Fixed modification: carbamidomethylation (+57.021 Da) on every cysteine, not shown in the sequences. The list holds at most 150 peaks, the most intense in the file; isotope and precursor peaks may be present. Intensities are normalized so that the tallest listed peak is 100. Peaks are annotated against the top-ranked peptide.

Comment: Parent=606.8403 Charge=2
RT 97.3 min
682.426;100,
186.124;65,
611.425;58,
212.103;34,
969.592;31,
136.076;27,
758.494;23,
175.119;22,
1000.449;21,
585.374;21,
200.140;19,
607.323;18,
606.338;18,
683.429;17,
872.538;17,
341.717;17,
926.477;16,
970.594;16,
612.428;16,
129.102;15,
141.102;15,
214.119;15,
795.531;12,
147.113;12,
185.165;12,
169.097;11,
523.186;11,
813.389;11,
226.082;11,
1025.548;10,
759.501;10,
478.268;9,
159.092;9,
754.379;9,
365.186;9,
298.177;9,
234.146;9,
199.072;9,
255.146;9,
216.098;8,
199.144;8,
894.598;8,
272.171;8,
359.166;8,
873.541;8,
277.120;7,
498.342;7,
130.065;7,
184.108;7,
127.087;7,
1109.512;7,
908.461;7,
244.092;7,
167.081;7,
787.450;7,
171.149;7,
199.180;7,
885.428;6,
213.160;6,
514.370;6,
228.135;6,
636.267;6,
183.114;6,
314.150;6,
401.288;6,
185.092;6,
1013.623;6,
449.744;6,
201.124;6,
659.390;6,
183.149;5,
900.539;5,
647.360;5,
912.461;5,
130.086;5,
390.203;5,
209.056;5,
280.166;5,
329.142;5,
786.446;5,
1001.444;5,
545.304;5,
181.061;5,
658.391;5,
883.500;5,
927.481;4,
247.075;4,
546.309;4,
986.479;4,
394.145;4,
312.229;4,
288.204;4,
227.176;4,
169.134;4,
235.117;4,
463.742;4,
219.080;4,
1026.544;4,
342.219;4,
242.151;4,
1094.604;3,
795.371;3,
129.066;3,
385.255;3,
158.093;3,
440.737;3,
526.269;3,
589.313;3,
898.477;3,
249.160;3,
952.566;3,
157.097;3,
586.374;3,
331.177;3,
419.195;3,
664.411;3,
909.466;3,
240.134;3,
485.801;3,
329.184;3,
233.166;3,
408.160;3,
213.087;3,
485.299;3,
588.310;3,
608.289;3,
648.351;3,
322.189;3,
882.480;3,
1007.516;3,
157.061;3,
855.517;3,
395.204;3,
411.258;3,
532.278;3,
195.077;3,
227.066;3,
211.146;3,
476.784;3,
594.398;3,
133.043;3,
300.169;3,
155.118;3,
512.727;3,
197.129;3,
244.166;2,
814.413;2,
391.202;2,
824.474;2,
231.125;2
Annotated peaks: {"175.119": "y1", "288.204": "y2", "401.288": "y3", "514.370": "y4", "611.425": "y5", "758.494": "y6", "872.538": "y7", "969.592": "y8", "485.299": "y8++", "244.092": "b2", "158.093": "y1-NH3", "594.398": "y5-NH3", "855.517": "y7-NH3", "952.566": "y8-NH3", "476.784": "y8-NH3++", "226.082": "b2-H2O", "227.066": "b2-NH3", "795.371": "b7-NH3", "908.461": "b8-NH3", "216.098": "a2", "485.801": "y8++ 13C", "612.428": "y5 13C", "759.501": "y6 13C", "873.541": "y7 13C", "909.466": "b8-NH3 13C", "970.594": "y8 13C"}
Assignment: ENPNFPILIR [confident]
Calculated mass: 1211.6663 Da
Error: -0.2 ppm
Matched intensity: 22%
Cleavages seen: 8 of 9
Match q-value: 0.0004
From protein: NADH dehydrogenase [ubiquinone] 1 alpha subcomplex subunit 2 (693085, Q2F672)
Position in protein: 40-49
Precursor neutral mass: 1211.666 Da
Probable second peptide in the scan: EKHPSAYIVLPSLLPR (3+), giving y2 272.171, y3 385.255, b3 395.204, y4 498.342, y5 585.374, y6 682.426, b7 813.389, b8 926.477, b9 1025.548

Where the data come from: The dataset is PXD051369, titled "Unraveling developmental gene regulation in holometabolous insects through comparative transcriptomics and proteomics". Species sampled: Bombyx mori. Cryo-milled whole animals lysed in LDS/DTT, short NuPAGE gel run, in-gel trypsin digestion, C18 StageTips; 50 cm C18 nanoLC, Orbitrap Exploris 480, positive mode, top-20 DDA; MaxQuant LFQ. Digestion was done with trypsin. Instrument: Orbitrap Exploris 480; fragmentation: HCD.